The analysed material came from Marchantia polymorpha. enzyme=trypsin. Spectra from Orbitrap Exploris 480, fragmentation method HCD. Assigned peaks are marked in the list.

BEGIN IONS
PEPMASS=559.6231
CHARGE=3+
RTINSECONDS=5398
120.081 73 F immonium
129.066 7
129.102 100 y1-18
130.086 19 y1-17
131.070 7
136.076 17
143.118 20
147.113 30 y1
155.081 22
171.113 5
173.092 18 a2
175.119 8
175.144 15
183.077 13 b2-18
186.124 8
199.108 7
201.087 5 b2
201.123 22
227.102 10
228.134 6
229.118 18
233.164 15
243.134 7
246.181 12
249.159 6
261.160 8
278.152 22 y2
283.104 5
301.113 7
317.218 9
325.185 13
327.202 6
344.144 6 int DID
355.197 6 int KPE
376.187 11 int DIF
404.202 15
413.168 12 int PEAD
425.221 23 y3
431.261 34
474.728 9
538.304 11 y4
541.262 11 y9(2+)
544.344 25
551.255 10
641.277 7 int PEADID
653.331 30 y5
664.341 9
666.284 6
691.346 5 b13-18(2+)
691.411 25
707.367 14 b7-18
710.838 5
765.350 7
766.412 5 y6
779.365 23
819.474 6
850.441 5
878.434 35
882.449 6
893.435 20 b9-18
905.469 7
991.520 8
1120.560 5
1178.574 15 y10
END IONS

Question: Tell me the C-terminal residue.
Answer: Lysine, i.e. K.

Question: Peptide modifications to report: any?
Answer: No modification to report.

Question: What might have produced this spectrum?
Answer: EAGIKPEADIDIFMK (secure, 99%)

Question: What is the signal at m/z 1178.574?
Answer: At m/z 1178.574: y10, corresponding to the last 10 residues (PEADIDIFMK), charge 1+.

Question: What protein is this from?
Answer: ABC transporter domain-containing protein (AXG93_2121s1060, A0A176WCN8), residues 281 to 295.